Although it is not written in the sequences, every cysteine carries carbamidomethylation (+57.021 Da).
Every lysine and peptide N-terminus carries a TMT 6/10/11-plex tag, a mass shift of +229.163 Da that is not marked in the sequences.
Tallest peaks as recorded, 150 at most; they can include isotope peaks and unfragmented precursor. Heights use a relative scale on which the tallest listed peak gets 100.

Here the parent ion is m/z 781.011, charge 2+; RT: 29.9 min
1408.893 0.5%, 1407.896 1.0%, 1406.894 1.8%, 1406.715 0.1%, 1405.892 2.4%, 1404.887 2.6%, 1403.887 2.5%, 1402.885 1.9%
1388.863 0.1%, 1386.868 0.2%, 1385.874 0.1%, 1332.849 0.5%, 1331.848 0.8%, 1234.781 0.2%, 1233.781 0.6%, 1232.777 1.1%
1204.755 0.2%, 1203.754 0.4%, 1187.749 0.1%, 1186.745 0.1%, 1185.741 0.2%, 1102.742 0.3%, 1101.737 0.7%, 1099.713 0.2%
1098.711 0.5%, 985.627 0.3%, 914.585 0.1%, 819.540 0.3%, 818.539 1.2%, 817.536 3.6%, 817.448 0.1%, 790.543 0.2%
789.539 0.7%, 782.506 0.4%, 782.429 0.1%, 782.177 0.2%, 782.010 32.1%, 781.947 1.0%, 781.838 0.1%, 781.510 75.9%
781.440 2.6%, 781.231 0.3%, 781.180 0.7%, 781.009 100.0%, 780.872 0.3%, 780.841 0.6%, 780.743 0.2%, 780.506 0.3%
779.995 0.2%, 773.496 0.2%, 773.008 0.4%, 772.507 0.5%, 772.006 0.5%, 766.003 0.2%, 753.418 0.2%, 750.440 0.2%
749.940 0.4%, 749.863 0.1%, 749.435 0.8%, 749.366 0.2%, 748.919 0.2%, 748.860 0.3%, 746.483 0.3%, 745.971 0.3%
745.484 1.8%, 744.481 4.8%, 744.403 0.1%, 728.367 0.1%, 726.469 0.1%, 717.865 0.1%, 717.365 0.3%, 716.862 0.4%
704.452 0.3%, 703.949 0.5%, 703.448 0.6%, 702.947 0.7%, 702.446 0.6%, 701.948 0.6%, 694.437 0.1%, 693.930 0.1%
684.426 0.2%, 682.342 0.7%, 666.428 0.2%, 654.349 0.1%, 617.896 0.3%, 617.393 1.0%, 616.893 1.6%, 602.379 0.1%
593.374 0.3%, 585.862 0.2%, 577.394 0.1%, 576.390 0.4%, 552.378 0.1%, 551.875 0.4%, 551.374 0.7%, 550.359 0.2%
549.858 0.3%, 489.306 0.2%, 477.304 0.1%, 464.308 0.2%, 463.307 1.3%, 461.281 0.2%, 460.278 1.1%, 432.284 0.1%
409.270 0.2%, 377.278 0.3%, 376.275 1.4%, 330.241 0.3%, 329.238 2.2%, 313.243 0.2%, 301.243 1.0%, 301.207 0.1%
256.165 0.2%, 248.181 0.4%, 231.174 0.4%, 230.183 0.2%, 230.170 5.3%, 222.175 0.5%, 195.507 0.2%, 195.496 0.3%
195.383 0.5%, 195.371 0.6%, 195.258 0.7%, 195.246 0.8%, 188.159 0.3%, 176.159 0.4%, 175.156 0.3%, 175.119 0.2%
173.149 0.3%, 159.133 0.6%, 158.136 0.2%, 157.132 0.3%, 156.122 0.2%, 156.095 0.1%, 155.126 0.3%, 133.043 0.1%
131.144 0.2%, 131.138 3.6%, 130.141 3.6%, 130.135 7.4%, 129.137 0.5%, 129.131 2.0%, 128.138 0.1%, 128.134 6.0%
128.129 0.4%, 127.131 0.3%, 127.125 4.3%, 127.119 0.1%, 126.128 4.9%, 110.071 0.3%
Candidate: VMKPALSK [almost certain]
Monoisotopic mass: 1560.0042 Da; Share of listed intensity explained: 54%; Cleavages seen: 7 of 7; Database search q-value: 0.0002; Protein match: Pyruvate:ferredoxin oxidoreductase (nifJ, A0ABX6NC80); Protein positions: 907-914; Neutral mass: 1560.007 Da; Order taken from the database: none
Assignments:
376.275,y1+
463.307,y2+
576.390,y3+
744.481,y5+
1101.737,y6+
551.374,y6++
1232.777,y7+
616.893,y7++
329.238,b1+
460.278,b2+
817.536,b3+
914.585,b4+
985.627,b5+
1098.711,b6+
549.858,b6++
1185.741,b7+
593.374,b7++
726.469,y5-H2O+
301.243,a1+
432.284,a2+
789.539,a3+
772.006,p-H2O++
781.009,p++
489.306,MK internal
230.170,whole tag
126.128,reporter
127.119,reporter
127.125,reporter
127.131,reporter
128.129,reporter
128.134,reporter
128.138,reporter
129.131,reporter
129.137,reporter
130.135,reporter
130.141,reporter
131.138,reporter
131.144,reporter
231.174,whole tag 13C
330.241,b1+ 13C
377.278,y1+ 13C
461.281,b2+ 13C
464.308,y2+ 13C
550.359,b6++ 13C
551.875,y6++ 13C
552.378,y6++ 13C2
577.394,y3+ 13C
617.393,y7++ 13C
617.896,y7++ 13C2
745.484,y5+ 13C
746.483,y5+ 13C2
772.507,p-H2O++ 13C
773.008,p-H2O++ 13C2
790.543,a3+ 13C
818.539,b3+ 13C
819.540,b3+ 13C2
1099.713,b6+ 13C
1102.742,y6+ 13C
1186.745,b7+ 13C
1187.749,b7+ 13C2
1233.781,y7+ 13C
1234.781,y7+ 13C2

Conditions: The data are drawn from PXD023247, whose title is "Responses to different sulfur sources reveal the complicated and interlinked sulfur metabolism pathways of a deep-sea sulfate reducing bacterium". organism=Oceanidesulfovibrio marinus. The proteins had been digested by trypsin. Tandem mass spectra were obtained on Q Exactive Plus by means of HCD fragmentation.